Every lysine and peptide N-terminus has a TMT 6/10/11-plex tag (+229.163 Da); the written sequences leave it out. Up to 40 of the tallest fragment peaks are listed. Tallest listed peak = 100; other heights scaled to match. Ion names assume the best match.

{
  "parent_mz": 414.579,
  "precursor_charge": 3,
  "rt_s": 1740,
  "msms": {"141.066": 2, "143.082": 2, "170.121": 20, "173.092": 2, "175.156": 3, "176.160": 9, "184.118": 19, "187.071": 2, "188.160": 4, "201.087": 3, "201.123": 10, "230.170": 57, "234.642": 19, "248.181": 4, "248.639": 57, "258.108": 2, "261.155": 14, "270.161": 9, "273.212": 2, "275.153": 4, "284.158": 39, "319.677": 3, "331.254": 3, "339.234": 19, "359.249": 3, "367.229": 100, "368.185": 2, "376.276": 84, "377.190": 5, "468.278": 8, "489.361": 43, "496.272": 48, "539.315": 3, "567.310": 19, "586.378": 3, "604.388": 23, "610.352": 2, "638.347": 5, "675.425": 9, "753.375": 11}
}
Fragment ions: 376.276 [y1 +K], 489.361 [y2 +I], 675.425 [y4 +DA], 367.229 [b1 +H], 184.118 [b1^2], 496.272 [b2 +E], 248.639 [b2^2], 567.310 [b3 +A], 284.158 [b3^2], 753.375 [b5 +DA], 377.190 [b5^2], 359.249 [y1-17], 275.153 [b3-18^2], 368.185 [b5-18^2], 339.234 [a1], 468.278 [a2], 539.315 [a3], 173.092 [EA-28 internal], 187.071 [AD internal], 201.087 [EA internal], 258.108 [ADA internal], 230.170 [cleaved tag]
Top candidate: HEADAIK
Confidence in the match: 65%
Could also be: HEDAAIK, 5%
The peaks leave doubt about the order of one residue pair.
Precursor neutral mass: 1240.715 Da

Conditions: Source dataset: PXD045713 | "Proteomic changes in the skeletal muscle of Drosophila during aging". Source organism: Drosophila melanogaster. Recorded for this sample: run type: fraction series; strain: w1118; material: thorax (skeletal muscle), male; mixed conditions: age 1 week and 8 weeks; fraction: 5. The peptides result from digestion with trypsin. Fragmentation: HCD; instrument: Orbitrap Fusion.